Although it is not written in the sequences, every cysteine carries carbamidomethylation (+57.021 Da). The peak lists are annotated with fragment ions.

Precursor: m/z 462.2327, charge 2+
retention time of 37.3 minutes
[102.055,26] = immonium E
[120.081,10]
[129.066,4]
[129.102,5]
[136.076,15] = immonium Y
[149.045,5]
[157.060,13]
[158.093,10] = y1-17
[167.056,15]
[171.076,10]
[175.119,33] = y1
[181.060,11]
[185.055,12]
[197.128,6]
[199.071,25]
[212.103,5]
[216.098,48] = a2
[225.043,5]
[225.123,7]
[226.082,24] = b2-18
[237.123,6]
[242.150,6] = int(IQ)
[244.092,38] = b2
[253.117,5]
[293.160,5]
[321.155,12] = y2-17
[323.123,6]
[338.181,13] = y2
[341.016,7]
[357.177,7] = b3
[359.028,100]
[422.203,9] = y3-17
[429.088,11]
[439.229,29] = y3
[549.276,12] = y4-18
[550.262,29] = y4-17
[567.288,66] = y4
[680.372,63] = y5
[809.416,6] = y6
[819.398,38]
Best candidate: NEIQTYR - high, 99%
Chemical formula: C39H62N12O14
Monoisotopic mass: 922.4508 Da
Intensity explained: 59%
Backbone bonds with an ion: 6 of 6
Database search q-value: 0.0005
Protein's organism: Homo sapiens
Neutral mass: 922.451 Da
Cleavage: one end was not made by the enzyme
Residues the ladder does not order: none

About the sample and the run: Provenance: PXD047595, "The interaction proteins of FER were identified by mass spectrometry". Sample: Arabidopsis thaliana. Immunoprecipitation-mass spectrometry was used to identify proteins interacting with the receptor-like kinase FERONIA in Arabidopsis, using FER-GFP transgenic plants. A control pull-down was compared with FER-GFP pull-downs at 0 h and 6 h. Bead-bound IP proteins denatured in GdmCl, filter-aided (10 kDa) trypsin digestion, C18 StageTip desalting; nano-LC C18 90 min gradient on Q Exactive Plus, top-20 DDA HCD. The proteins had been digested by trypsin. The instrument in this experiment was Q Exactive Plus; ions were fragmented by HCD.